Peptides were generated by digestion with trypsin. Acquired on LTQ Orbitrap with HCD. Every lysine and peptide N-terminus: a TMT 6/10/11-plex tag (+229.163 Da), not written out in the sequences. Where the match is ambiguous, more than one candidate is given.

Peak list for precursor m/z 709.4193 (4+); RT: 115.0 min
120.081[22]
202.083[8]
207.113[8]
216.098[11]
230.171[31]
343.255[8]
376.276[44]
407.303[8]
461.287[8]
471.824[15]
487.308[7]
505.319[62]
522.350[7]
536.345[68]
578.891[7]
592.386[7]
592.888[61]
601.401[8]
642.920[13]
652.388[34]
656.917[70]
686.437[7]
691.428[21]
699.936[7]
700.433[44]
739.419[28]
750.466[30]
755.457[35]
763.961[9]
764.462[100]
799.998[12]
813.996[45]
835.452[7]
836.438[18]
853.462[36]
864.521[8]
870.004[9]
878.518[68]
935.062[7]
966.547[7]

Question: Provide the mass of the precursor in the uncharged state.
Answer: Result 2833.648 Da; calc: (m/z − 1.00728) × 4.

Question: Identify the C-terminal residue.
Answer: Lysine [K].

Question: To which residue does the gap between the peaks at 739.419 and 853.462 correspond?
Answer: A difference of 114.043 is observed; it matches asparagine (N), residue mass 114.043.

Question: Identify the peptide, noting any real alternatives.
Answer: LIKEELQSQVELLNSFEK (confidence 99%)

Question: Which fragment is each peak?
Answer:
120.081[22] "immonium F"
202.083[8] "internal NS"
207.113[8] "none"
216.098[11] "internal QS"
230.171[31] "intact tag"
343.255[8] "b1"
376.276[44] "y1"
407.303[8] "b3++"
461.287[8] "none"
471.824[15] "b4++"
487.308[7] "y2-H2O"
505.319[62] "y2"
522.350[7] "none"
536.345[68] "b5++"
578.891[7] "none"
592.386[7] "none"
592.888[61] "b6++"
601.401[8] "none"
642.920[13] "none"
652.388[34] "y3"
656.917[70] "b7++"
686.437[7] "none"
691.428[21] "b8-H2O++"
699.936[7] "none"
700.433[44] "b8++"
739.419[28] "y4"
750.466[30] "none"
755.457[35] "b9-H2O++"
763.961[9] "none"
764.462[100] "b9++"
799.998[12] "none"
813.996[45] "b10++"
835.452[7] "y5-H2O"
836.438[18] "y5-NH3"
853.462[36] "y5"
864.521[8] "none"
870.004[9] "b11-NH3++"
878.518[68] "b11++"
935.062[7] "b12++"
966.547[7] "y6"

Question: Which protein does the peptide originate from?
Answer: Tripeptidyl-peptidase 2 (TPP2, P29144), residues 169 to 186.

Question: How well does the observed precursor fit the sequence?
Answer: With a calculated m/z of 709.4175, the error comes to +2.5 ppm.

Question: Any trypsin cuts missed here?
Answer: The sequence shows 1: after K3.